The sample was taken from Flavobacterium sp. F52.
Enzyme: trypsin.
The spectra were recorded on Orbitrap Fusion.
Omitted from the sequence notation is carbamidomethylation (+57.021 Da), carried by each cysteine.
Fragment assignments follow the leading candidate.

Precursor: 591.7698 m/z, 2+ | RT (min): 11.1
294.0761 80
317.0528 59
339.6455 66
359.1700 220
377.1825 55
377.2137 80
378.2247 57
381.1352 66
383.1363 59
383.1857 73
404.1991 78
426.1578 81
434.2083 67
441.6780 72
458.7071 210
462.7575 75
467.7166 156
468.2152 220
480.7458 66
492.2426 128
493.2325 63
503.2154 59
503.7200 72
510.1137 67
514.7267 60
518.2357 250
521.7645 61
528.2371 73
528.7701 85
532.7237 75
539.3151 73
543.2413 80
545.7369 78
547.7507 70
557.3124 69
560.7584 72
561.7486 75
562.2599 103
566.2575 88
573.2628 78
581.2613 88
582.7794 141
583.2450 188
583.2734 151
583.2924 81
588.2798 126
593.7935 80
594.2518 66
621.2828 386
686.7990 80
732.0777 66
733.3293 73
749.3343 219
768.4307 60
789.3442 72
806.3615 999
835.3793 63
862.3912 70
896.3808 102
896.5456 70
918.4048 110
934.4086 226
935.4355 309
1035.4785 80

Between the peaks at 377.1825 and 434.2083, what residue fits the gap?
Between the peaks lies a gap of 57.0258, matching glycine (G), for which the residue mass is 57.0215.

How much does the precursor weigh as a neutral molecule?
1181.525 Da, found by subtracting 1.00728 from the m/z and multiplying the difference by 2.

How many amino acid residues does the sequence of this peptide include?
The peptide has 10 residues.

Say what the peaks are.
y7 (806.3615), y5 (621.2828), y9++ (518.2357), y8 (934.4086), b3-H2O (359.1700), y6 (749.3343), y8-H2O++ (458.7071), y8++ (467.7166), y4 (492.2426), b5 (562.2599), y3 (377.2137), y9 (1035.4785), y7-NH3 (789.3442), b4 (434.2083), b3 (377.1825)

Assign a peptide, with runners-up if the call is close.
FTQGQEDTTR
ID confidence: high, 99%

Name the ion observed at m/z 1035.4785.
m/z 1035.4785 is due to y9, that is, the last 9 residues (TQGQEDTTR), charge 1+.

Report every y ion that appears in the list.
y3, y4, y5, y6, y7, y8 and y9.

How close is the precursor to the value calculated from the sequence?
Computed m/z 591.7729, giving -5.3 ppm error.